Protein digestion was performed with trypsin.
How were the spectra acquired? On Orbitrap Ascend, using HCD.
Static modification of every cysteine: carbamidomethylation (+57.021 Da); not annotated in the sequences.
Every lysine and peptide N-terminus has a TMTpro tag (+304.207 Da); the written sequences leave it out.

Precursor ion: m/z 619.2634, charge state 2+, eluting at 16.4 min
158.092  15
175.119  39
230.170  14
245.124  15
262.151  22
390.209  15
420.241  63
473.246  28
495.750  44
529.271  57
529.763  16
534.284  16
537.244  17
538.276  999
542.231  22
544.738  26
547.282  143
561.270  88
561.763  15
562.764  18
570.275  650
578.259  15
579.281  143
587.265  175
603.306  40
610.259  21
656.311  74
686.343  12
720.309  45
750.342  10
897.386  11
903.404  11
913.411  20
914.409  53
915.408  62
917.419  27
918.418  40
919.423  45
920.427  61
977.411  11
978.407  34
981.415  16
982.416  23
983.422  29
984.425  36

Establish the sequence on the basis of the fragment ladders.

The neutral mass is 1236.512 Da for the 2+ precursor at m/z 619.2634.

y series, C-terminal end first, starting from the mass of water plus a proton (19.018):
y1 175.119: +156.101 = R
y2 262.151: +87.032 = S
y3 390.209: +128.058 = Q
y4 537.244: +147.035 = M(+15.99)
Final y -> MH+: 700.28 = a gap, left open

b ions: N-terminus first, starting mass one proton (1.007):
b1 420.241: +419.234 = D with the terminal +304.21
b2 534.284: +114.043 = N

From b 534.284, y 537.244 and the neutral mass: 167.00 = S(+79.97)

Matched peptide: DNS(+79.97)M(+15.99)QSR. Calculated mass: 1236.513 Da.

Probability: 99%
Identified fragments: y1-NH3 = 158.092, y1 = 175.119, y2-NH3 = 245.124, y2 = 262.151, y3 = 390.209, b1 = 420.241, y4-CH4SO = 473.246, b2 = 534.284, y4 = 537.244, p-H3PO4²⁺ = 570.275, p-CH4SO²⁺ = 587.265, b3-H3PO4 = 603.306, p-H2O²⁺ = 610.259, y6-H3PO4 = 720.309, b4-H3PO4 = 750.342